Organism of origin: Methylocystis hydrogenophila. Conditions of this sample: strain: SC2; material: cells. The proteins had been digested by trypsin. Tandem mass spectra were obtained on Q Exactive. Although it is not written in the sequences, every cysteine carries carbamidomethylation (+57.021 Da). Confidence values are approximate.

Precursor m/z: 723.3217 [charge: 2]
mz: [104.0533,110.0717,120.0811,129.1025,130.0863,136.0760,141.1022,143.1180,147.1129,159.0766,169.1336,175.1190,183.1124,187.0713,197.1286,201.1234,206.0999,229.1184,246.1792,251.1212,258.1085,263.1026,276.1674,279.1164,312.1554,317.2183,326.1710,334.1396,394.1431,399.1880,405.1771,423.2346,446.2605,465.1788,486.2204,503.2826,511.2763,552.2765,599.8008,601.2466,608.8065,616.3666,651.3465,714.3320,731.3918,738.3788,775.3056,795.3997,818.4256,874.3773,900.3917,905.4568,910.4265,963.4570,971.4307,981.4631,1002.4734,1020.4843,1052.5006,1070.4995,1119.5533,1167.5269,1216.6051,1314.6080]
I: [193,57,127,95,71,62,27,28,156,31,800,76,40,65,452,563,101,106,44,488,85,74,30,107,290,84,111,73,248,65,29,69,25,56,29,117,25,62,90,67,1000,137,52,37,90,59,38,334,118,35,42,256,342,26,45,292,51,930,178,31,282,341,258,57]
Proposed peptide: MFDAADGSVEFTR [confident]
Modifications: none
Formula: C62H92N16O22S
Explained intensity: 32%
Bonds covered: 12 of 12
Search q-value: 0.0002
Protein: Ferric uptake regulation protein (fur, A0A3G8M5U0)
Neutral mass: 1444.629 Da
Stretches of unproven order: none
Fragment matches: 251.1212 (a2) | 910.4265 (y8) | 1167.5269 (y11) | 795.3997 (y7) | 981.4631 (y9) | 394.1431 (b3) | 104.0533 (imm(M)) | 1052.5006 (y10) | 120.0811 (imm(F)) | 279.1164 (b2) | 258.1085 (internal DAA) | 175.1190 (y1) | 334.1396 (internal FDA) | 423.2346 (y3) | 552.2765 (y4) | 738.3788 (y6) | 1314.6080 (y12) | 465.1788 (b4) | 651.3465 (y5) | 276.1674 (y2) | 405.1771 (internal FDAA) | 963.4570 (y9-H2O)
Looks chimeric with: DLPVDSSDLGEAVK, 2+, precursor 722.86. Ions: 147.1129 (y1) | 229.1184 (b2) | 246.1792 (y2) | 317.2183 (y3) | 326.1710 (b3) | 446.2605 (y4) | 503.2826 (y5) | 616.3666 (y6) | 714.3320 (b7) | 731.3918 (y7) | 818.4256 (y8) | 905.4568 (y9) | 1020.4843 (y10) | 1119.5533 (y11) | 1216.6051 (y12)